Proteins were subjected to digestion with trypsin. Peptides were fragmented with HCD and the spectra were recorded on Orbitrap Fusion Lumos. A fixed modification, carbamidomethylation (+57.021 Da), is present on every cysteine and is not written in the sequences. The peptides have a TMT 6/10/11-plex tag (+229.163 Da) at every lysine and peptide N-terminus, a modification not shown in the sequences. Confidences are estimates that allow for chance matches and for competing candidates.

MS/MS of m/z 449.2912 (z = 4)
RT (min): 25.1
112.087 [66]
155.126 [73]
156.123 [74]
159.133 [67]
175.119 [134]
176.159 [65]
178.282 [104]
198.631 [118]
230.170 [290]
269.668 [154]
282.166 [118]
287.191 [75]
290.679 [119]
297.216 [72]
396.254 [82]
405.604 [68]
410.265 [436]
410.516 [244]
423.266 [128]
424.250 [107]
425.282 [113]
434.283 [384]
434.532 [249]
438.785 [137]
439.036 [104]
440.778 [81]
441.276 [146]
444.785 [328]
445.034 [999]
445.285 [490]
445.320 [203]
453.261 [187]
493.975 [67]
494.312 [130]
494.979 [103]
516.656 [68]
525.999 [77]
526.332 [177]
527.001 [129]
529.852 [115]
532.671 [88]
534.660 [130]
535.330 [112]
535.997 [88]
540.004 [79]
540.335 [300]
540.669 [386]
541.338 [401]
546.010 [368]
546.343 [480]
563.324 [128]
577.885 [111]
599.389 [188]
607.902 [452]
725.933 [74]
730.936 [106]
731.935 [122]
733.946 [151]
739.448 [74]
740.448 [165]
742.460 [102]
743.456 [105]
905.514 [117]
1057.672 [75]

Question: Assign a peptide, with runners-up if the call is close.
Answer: GHRPLDKKR
ID confidence: 90%

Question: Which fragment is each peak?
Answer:
- 112.09: immonium R-NH3
- 175.12: y1
- 230.17: tag ion
- 282.17: b3-NH3 2+
- 287.19: b1
- 290.68: b3 2+
- 297.22: y3 3+
- 396.25: a2
- 405.60: y6 3+
- 424.25: b2
- 444.79: prec-H2O 4+
- 445.03: prec-NH3 4+
- 445.29: prec-NH3 4+ iso1
- 445.32: y3 2+
- 453.26: b6 2+
- 563.32: b3-NH3
- 599.39: y6-NH3 2+
- 607.90: y6 2+
- 905.51: b6